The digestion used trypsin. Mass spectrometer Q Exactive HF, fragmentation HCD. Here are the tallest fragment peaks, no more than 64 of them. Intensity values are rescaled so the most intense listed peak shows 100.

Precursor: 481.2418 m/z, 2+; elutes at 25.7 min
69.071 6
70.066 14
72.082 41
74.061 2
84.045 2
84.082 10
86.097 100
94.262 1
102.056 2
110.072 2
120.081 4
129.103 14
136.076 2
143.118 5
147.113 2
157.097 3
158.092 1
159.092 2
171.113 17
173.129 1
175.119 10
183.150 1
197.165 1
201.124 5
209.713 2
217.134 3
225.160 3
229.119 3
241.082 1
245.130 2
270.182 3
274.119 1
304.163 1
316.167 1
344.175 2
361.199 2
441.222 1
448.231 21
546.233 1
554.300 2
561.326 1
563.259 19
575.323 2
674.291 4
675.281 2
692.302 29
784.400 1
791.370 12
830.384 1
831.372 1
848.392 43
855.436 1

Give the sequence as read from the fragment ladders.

Precursor m/z 481.2418 at 2+ works out to 960.469 Da neutral mass.

y series read C-terminus first; origin at water plus a proton (19.018):
y1 175.119: +156.101 = R
y2 361.199: +186.080 = W
y3 448.231: +87.032 = S
y4 563.259: +115.028 = D
y5 692.302: +129.043 = E
y6 791.370: +99.068 = V
y7 848.392: +57.022 = G
Between the last y ion and the whole peptide (MH+): 113.08 = L/I

b ladder from the N-terminus, baseline proton = 1.007:
b2 171.113: +170.106 = maybe A + V, or G + L/I; order not shown
b3 270.182: +99.069 = V

Result: IGVEDSWR, 960.466 Da (calculated). The ladders do not distinguish L from I.

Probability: 0.99
Matched peaks:
imm(V)	72.082
imm(E-H2O)	84.045
imm(L/I)	86.097
imm(E)	102.056
int GV-CO	129.103
a2+	143.118
int GV	157.097
y1-NH3+	158.092
imm(W)	159.092
b2+	171.113
y1+	175.119
int VE-CO	201.124
int VE	229.119
b3+	270.182
int SW	274.119
y2-NH3+	344.175
y2+	361.199
y3+	448.231
y4-NH3+	546.233
y4+	563.259
y5-H2O+	674.291
y5-NH3+	675.281
y5+	692.302
y6+	791.370
y7-H2O+	830.384
y7-NH3+	831.372
y7+	848.392